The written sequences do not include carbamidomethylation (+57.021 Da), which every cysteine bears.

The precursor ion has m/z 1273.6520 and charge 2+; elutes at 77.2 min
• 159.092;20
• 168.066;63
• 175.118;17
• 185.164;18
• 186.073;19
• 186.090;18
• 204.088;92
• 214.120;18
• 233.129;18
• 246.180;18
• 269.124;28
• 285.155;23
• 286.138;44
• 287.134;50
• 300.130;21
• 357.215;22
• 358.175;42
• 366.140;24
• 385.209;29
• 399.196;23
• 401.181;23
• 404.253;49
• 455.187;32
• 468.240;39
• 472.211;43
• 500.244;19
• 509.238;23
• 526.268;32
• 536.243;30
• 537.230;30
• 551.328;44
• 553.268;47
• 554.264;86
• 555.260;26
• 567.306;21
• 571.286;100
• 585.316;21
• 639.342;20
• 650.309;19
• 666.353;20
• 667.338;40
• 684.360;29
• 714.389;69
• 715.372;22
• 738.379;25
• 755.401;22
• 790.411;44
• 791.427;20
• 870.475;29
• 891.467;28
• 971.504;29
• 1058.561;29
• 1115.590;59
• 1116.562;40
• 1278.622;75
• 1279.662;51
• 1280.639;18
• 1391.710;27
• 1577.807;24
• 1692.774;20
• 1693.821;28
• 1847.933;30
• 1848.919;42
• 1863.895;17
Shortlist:
* ATNANVIAVDWIYGSTGVYFSAVK - 0.99
Modified residues: none; Chemical formula: C118H176N28O35; Monoisotopic mass: 2545.2853 Da; Precursor mass error: +1.6 ppm; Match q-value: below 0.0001; From protein: Phospholipase A1 member A (PLA1A, Q53H76); Residues: 111-134; Observed mass: 2545.289 Da; Order taken from the database: A1-N3, V9-D10, G17-V18, S21-A22, V23-K24
Annotation:
• 159.092;20 immonium W
• 168.066;63 unassigned
• 175.118;17 unassigned
• 185.164;18 unassigned
• 186.073;19 unassigned
• 186.090;18 int. NA
• 204.088;92 unassigned
• 214.120;18 int. NV
• 233.129;18 unassigned
• 246.180;18 y2
• 269.124;28 b3-18
• 285.155;23 int. ANV
• 286.138;44 unassigned
• 287.134;50 b3
• 300.130;21 int. NAN
• 357.215;22 unassigned
• 358.175;42 b4
• 366.140;24 unassigned
• 385.209;29 unassigned
• 399.196;23 unassigned
• 401.181;23 int. VDW
• 404.253;49 y4
• 455.187;32 b5-17
• 468.240;39 unassigned
• 472.211;43 b5
• 500.244;19 unassigned
• 509.238;23 unassigned
• 526.268;32 unassigned
• 536.243;30 unassigned
• 537.230;30 unassigned
• 551.328;44 y5
• 553.268;47 b6-18
• 554.264;86 b6-17
• 555.260;26 unassigned
• 567.306;21 unassigned
• 571.286;100 b6
• 585.316;21 unassigned
• 639.342;20 unassigned
• 650.309;19 unassigned
• 666.353;20 b7-18
• 667.338;40 b7-17
• 684.360;29 b7
• 714.389;69 y6
• 715.372;22 unassigned
• 738.379;25 b8-17
• 755.401;22 b8
• 790.411;44 unassigned
• 791.427;20 unassigned
• 870.475;29 y8
• 891.467;28 unassigned
• 971.504;29 y9
• 1058.561;29 y10
• 1115.590;59 y11
• 1116.562;40 unassigned
• 1278.622;75 y12
• 1279.662;51 unassigned
• 1280.639;18 unassigned
• 1391.710;27 y13
• 1577.807;24 y14
• 1692.774;20 unassigned
• 1693.821;28 unassigned
• 1847.933;30 unassigned
• 1848.919;42 unassigned
• 1863.895;17 unassigned

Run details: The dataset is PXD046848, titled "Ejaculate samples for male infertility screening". The biological material was derived from Homo sapiens. Sample conditions: material: whole ejaculate; clinical group: healthy normozoospermic fertile. enzyme=trypsin. Data acquired on Q Exactive HF.